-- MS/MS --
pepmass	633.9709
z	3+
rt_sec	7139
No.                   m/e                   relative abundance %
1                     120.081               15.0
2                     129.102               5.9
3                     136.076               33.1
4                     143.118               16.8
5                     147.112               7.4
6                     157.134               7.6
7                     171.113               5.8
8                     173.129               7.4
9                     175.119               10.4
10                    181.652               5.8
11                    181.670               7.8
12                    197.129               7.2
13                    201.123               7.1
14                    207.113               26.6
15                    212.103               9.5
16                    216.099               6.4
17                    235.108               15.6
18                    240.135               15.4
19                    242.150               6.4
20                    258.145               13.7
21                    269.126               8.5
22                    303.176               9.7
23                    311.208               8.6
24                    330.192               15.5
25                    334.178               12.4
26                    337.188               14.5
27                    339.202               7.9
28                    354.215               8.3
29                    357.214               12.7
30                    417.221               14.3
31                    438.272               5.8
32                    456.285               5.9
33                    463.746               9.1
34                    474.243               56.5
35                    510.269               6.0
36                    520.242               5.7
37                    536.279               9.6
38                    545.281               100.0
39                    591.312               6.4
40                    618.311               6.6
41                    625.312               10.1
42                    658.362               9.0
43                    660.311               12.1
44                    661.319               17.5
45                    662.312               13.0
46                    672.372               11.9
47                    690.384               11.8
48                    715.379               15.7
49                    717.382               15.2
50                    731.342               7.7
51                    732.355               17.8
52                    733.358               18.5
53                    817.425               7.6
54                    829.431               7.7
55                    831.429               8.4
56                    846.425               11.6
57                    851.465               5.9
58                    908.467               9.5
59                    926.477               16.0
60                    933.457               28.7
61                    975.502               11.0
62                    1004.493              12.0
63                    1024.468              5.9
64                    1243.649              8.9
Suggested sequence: AYVFADASAASEVDQVEK
Estimated probability: 0.90
Elemental formula: C83H126N20O31 | Calculated monoisotopic mass: 1898.8898 Da | Intensity explained: 26% | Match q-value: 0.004 | Protein match: HTH-type transcriptional repressor KstR (kstR, P96856) | Stretches of unproven order: A1-Y2, F4-A9, D14-E17
Fragment ions:
136.076	imm. Y
933.457	y8
207.113	a2
235.108	b2
717.382	y6
120.081	imm. F
258.145	y2-H2O
357.214	y3-H2O
334.178	b3
1004.493	y9
846.425	y7
147.112	y1
618.311	y5
129.102	y1-H2O
Likely interfering peptide: VGTVVYAVADPNGIAGGGAGR (3+), giving y1 175.119, y5 417.221, b5 456.285, y6 474.243, y7 545.281, y8 658.362, b7 690.384, y10 829.431

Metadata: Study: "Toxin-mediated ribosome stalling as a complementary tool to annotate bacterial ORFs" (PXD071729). Sample: Mycobacterium tuberculosis H37Rv. Enzyme: trypsin. Run on Orbitrap Eclipse.